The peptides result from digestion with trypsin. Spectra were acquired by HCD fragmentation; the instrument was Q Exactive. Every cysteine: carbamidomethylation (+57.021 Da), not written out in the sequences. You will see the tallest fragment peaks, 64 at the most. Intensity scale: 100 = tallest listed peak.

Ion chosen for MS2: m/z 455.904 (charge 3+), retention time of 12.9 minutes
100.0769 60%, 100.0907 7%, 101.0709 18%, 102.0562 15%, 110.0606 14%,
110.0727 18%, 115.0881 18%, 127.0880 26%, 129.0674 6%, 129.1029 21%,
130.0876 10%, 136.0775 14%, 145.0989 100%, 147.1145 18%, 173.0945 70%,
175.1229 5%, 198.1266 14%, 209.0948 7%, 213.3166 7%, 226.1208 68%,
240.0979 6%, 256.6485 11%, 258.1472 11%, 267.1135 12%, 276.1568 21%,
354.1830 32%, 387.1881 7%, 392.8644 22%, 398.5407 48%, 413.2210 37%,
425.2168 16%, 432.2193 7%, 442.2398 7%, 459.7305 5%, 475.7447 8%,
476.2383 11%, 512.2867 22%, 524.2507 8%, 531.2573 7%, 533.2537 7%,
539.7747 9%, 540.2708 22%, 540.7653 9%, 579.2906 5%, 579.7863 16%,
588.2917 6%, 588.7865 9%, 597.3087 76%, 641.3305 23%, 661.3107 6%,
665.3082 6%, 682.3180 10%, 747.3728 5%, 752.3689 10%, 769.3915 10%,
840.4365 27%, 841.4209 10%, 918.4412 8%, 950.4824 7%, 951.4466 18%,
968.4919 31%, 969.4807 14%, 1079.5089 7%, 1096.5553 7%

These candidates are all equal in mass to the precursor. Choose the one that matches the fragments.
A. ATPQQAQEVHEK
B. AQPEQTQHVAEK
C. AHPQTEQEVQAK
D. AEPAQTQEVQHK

A fits best. For the b and y ions, the match counts are 12 for A, 2 for B, 2 for C and 1 for D.

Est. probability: 99%
Fragment annotation:
101.0709,Q immonium
102.0562,E immonium
110.0727,H immonium
129.1029,y1-H2O
130.0876,y1-NH3
145.0989,a2
147.1145,y1
173.0945,b2
198.1266,int. PQ-CO
226.1208,int. PQ
256.6485,y4++
258.1472,y2-H2O
267.1135,int. HE
276.1568,y2
354.1830,int. PQQ
398.5407,y10+++
413.2210,y3
425.2168,int. PQQA
475.7447,y8-H2O++
476.2383,y8-NH3++
512.2867,y4
539.7747,y9-H2O++
540.2708,y9-NH3++
579.2906,b6-H2O
588.2917,y10-H2O++
588.7865,y10-NH3++
597.3087,b6
641.3305,y5
752.3689,y6-NH3
769.3915,y6
840.4365,y7
950.4824,y8-H2O
968.4919,y8
1079.5089,y9-NH3
1096.5553,y9